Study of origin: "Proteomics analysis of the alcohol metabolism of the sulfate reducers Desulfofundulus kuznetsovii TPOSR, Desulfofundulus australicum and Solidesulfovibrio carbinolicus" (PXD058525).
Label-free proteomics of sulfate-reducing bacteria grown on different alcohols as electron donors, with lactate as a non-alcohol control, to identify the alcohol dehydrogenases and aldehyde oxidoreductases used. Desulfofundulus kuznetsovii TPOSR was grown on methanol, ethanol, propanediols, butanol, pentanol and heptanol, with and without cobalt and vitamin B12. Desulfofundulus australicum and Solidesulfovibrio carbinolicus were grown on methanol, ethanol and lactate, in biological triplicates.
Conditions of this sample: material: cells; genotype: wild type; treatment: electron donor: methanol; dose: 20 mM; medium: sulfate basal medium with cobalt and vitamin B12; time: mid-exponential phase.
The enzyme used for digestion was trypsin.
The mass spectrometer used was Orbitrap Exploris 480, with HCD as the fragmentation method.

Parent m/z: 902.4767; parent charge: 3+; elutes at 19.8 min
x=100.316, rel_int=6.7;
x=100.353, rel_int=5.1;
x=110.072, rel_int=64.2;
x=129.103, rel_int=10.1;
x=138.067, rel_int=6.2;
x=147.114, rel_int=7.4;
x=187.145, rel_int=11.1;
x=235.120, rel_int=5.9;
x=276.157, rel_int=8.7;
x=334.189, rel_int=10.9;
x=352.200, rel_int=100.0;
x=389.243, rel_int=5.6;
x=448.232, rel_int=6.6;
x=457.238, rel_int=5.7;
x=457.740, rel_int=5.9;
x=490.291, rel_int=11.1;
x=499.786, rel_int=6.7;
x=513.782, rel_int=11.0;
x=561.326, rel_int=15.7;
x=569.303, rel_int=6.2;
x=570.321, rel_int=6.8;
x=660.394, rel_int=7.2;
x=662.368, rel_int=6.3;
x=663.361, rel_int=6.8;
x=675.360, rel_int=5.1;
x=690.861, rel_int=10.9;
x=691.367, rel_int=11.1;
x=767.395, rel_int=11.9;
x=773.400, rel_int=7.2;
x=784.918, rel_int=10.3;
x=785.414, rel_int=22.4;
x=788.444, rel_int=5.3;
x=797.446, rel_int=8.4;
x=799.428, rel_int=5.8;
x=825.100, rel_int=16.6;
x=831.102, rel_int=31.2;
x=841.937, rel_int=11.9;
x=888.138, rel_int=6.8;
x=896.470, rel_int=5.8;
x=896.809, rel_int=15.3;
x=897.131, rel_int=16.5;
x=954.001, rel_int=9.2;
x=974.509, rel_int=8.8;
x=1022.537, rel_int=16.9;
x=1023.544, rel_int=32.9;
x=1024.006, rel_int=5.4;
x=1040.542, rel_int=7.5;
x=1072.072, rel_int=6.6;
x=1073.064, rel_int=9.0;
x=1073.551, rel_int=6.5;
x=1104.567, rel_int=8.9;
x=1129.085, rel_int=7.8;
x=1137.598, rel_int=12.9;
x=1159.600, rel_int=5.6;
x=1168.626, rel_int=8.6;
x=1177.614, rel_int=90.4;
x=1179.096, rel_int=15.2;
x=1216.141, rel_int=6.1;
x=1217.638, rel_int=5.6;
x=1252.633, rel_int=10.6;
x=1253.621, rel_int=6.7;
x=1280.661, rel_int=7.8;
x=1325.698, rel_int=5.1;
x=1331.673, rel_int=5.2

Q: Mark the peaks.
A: 110.072: imm(H) | 129.103: y1-H2O | 147.114: y1 | 187.145: a2 | 235.120: HP internal | 276.157: y2 | 334.189: b3-H2O | 352.200: b3 | 389.243: y3 | 448.232: b9-H2O++ | 457.238: b9++ | 457.740: b9++ iso1 | 490.291: y4 | 513.782: b10++ | 561.326: y5 | 569.303: y10++ | 570.321: b11++ | 660.394: y6 | 662.368: b6 | 663.361: b13++ | 690.861: y12++ | 691.367: y12++ iso1 | 784.918: b15++ | 785.414: y22+++ | 797.446: y7 | 799.428: b7 | 831.102: y23+++ | 841.937: b16++ | 896.470: p-H2O+++ | 896.809: p-NH3+++ | 954.001: y18++ | 1022.537: y19++ | 1023.544: y9 | 1072.072: y20++ | 1073.064: b20++ | 1129.085: y21++ | 1137.598: y10 | 1168.626: y22-H2O++ | 1177.614: y22++ | 1252.633: y11 | 1325.698: b13

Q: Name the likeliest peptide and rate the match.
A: TLHPNVHGGILADKDNPEHVATLEK
Reliability: 99%